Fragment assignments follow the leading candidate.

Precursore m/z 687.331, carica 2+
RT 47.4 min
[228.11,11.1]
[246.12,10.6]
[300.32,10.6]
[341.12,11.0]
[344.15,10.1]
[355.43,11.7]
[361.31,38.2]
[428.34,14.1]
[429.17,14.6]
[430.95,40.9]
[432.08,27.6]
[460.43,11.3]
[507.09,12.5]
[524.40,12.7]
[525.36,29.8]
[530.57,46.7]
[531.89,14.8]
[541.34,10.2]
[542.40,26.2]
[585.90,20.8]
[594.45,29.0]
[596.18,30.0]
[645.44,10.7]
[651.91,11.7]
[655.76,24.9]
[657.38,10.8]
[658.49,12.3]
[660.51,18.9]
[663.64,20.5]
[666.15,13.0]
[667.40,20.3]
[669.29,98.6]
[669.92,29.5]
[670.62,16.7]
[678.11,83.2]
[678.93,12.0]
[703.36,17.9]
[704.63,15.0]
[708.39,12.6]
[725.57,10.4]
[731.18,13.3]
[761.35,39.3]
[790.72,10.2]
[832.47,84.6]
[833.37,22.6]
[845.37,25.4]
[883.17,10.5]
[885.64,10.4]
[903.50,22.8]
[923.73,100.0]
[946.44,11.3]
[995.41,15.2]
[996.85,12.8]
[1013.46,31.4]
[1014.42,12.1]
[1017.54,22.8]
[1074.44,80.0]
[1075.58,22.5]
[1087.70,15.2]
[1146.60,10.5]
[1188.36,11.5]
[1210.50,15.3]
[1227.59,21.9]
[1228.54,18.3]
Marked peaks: y2 +VK 246.12, y3 +D 361.31, y4 +V 460.43, y7 +DDA 761.35, y8 +A 832.47, y9 +A 903.50, y10 +N 1017.54, y11 +G 1074.44, y12(2+) +L 594.45, b3 +DAL 300.32, b6 +GNA 542.40, b11 1013.46, b13 +DV 1227.59, b6-17 525.36, b11-18 995.41, b13-17 1210.50, precursor-18(2+) 678.11, y8 13C 833.37, b11 13C 1014.42, y11 13C 1075.58, b13 13C 1228.54
Peptide call: DALGNAADDAVDVK [99%]
Mods: none
Molecular formula: C56H92N16O24
Monoisotopic mass: 1372.6470 Da
Matched intensity: 43%
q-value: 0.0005
From protein: Alanine--tRNA ligase (alaS, A0A1M5ZIY5)
Residues: 763-776
Order not shown by the fragments: D1-A2, D8-A10

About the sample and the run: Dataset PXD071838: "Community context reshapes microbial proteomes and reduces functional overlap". Enzyme used for proteolysis: trypsin. Fragment ions were generated by CID. Expect fragment mass errors of up to 0.5 m/z.